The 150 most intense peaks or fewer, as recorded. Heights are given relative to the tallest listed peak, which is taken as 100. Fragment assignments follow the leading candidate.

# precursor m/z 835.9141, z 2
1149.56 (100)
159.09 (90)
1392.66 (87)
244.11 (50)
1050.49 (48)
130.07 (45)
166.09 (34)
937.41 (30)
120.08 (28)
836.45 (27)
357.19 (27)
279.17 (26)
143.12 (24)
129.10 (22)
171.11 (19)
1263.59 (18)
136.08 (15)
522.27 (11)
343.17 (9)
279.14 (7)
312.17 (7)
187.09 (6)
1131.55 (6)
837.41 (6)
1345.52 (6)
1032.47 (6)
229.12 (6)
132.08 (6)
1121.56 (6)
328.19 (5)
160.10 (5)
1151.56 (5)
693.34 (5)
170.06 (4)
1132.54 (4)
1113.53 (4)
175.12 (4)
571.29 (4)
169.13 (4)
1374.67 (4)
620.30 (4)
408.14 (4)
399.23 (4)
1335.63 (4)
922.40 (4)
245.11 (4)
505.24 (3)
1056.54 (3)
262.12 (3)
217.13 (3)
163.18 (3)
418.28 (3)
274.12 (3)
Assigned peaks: 166.09 y1+ | 279.17 y2+ | 522.27 y4+ | 693.34 b5+ | 937.41 b7+ | 1050.49 b8+ | 1149.56 b9+ | 1335.63 b10+ | 1392.66 b11+ | 1032.47 b8-H2O+ | 1131.55 b9-H2O+ | 1132.54 b9-NH3+ | 1374.67 b11-H2O+ | 1121.56 a9+ | 143.12 internal GL-CO | 171.11 internal GL | 229.12 internal DL | 244.11 internal WG | 328.19 internal DLV | 357.19 internal WGL | 408.14 internal YED | 120.08 Imm-F | 136.08 Imm-Y | 159.09 Imm-W | 160.10 Imm-W isotope | 245.11 internal WG isotope
Rank 1: KSWQYEDLVWGLF
Reliability: 0.99
Formula: C82H111N17O21 | Precursor mass error: -0.2 ppm | Explained intensity: 75% | Bonds covered: 7 of 12 | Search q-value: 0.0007 | Source protein: sphingolipid C(9)-methyltransferase (SMACR_02133, A0A8S8ZW78) | Residues: 374-386 | Taxon: Sordaria macrospora | Neutral mass: 1669.814 Da | Specificity: one end was not made by the enzyme | Residues the ladder does not order: K1-Y5, E6-D7

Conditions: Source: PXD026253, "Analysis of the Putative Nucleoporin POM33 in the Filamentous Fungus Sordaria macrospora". In terms of species, the sample is from Sordaria macrospora. Sample conditions: material: mycelium; medium: biomalt maize medium (BMM), liquid; time: 3 days growth; extract: anti-TagRFP-T pulldown, in-gel tryptic digest. Digestion: trypsin. Spectrometer: Q Exactive HF. Fragment m/z values are singly charged equivalents where a charge could be assigned, and as recorded otherwise.